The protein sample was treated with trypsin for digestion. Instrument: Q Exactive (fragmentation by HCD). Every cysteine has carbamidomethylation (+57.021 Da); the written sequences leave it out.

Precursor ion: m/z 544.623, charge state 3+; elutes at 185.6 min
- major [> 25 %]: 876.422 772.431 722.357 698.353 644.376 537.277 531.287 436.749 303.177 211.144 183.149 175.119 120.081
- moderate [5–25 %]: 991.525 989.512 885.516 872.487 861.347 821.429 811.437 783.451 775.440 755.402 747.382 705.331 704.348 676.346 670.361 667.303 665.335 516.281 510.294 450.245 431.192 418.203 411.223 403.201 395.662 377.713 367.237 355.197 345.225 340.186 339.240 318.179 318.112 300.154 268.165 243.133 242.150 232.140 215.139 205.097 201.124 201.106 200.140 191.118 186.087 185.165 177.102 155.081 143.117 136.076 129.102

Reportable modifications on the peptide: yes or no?
No reportable modification.

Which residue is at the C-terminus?
Arginine, symbol R.

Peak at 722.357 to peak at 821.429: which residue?
For a gap of 99.072, the match is valine (V), with residue mass 99.068.

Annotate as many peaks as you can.
y1 +R (175.12), y2 +G (232.14), y3 +A (303.18), y4 +F (450.25), y5 +S (537.28), y6 +Q (665.34), y7 +G (722.36), y8 +V (821.43), y10 +GL (991.53), b2 +LE (243.13), b3 +G (300.15), b4 +M (431.19), b7 +LPG (698.35), b8 +L (811.44), y7-H2O (704.35), y7-NH3 (705.33), a2 (215.14), a4 (403.20), a7 (670.36), int. LPG (268.17), int. EGM (318.11), imm F (120.08)

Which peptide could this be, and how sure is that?
1) LEGMLPGLVGQSFAGR (prob. 99%)
Likely interfering peptide: GFLQLLDQR, 2+, precursor 545.31. Ions: b2 (205.10), b3 (318.18), y3 (418.20), y4 (531.29), y5 (644.38), y6 (772.43), y7 (885.52)